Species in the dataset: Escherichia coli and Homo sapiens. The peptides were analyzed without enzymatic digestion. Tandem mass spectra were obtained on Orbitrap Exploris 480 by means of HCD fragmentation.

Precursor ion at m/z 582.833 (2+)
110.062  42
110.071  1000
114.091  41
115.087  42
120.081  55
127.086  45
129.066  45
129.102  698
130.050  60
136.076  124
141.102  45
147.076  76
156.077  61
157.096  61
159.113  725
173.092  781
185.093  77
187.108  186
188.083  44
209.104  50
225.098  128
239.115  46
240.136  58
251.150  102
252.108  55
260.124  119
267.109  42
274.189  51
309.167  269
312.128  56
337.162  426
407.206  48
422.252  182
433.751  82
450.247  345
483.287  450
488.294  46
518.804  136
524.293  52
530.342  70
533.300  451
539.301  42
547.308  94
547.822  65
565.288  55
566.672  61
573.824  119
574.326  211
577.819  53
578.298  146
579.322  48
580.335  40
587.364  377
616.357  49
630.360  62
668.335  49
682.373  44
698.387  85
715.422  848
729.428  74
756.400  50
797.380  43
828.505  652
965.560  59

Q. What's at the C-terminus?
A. V, valine.

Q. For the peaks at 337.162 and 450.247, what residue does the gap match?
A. Difference 113.085, in line with leucine or isoleucine (L/I) (residue mass 113.084).

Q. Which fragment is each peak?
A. {"y2 +RV": 274.19, "y5 +GAK": 530.34, "y6 +G": 587.36, "y7 +Q": 715.42, "y8 +L": 828.51, "y9 +H": 965.56, "y9²⁺": 483.29, "y10²⁺ +A": 518.80, "y11²⁺ +G": 547.31, "b2 +AG": 129.07, "b4 +AH": 337.16, "b5 +L": 450.25, "b6 +Q": 578.30, "b11²⁺": 524.29, "y7-NH3": 698.39, "b7-H2O²⁺": 309.17, "a5": 422.25, "prec-H2O²⁺": 573.82, "prec-NH3²⁺": 574.33, "internal AH": 209.10, "internal HL": 251.15, "H immonium": 110.07}

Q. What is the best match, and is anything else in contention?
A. AGAHLQGGAKRV 0.99

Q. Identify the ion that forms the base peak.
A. m/z 110.071, ion H immonium, the immonium ion of histidine.

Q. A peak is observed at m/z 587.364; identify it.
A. For m/z 587.364, the assignment is y6: the last 6 residues (GGAKRV), charge 1+.

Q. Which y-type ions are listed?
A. y2, y5, y6, y7, y8, y9, y10 and y11.

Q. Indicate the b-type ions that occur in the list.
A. b2, b4, b5, b6 and b11.